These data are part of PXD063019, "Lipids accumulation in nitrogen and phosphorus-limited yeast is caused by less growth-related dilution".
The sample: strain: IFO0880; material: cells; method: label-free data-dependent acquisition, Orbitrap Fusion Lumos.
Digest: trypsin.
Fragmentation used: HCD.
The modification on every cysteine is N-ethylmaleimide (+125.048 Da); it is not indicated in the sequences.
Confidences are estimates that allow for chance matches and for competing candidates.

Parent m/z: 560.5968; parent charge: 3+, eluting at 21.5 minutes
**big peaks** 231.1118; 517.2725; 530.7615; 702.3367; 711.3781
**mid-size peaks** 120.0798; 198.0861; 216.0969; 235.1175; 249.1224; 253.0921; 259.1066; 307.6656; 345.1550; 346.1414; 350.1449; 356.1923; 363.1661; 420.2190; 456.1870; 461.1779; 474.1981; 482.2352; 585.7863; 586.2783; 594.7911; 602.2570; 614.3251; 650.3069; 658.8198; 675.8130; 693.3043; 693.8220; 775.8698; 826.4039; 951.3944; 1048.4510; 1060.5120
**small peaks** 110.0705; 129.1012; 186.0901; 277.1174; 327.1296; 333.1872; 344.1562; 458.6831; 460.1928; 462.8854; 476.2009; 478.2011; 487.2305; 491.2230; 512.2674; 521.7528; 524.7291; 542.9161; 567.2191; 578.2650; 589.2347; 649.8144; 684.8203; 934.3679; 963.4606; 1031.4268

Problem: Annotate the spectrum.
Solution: 110.07 imm H | 120.08 imm F | 198.09 int SQ-H2O | 216.10 int SQ | 235.12 int PH | 249.12 a(2) | 253.09 int HD | 259.11 b(2)-H2O | 277.12 b(2) | 307.67 y(6)^2 | 333.19 y(3) | 344.16 int SQQ | 345.16 int FSQ-H2O | 346.14 b(3)-H2O | 350.14 int PHD | 356.19 y(7)^2 | 363.17 int FSQ | 420.22 y(4) | 474.20 b(4)-H2O | 476.20 b(8)-H2O^2 | 478.20 int QPHD | 482.24 y(9)^2 | 491.22 int FSQQ | 517.27 y(5) | 521.75 y(10)-H2O^2 | 524.73 b(9)-H2O^2 | 530.76 y(10)^2 | 585.79 y(11)-H2O^2 | 586.28 y(11)-NH3^2 | 594.79 y(11)^2 | 602.26 b(5)-H2O | 614.33 y(6) | 649.81 y(12)-H2O^2 | 650.31 y(12)-NH3^2 | 658.82 y(12)^2 | 693.82 y(13)-NH3^2 | 702.34 y(13)^2 | 711.38 y(7) | 775.87 y(14)^2 | 826.40 y(8) | 951.39 b(8)-H2O | 963.46 y(9) | 1048.45 b(9)-H2O | 1060.51 y(10)

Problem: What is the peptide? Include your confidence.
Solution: EFSQQPHDPPPSASR (firm, 99%)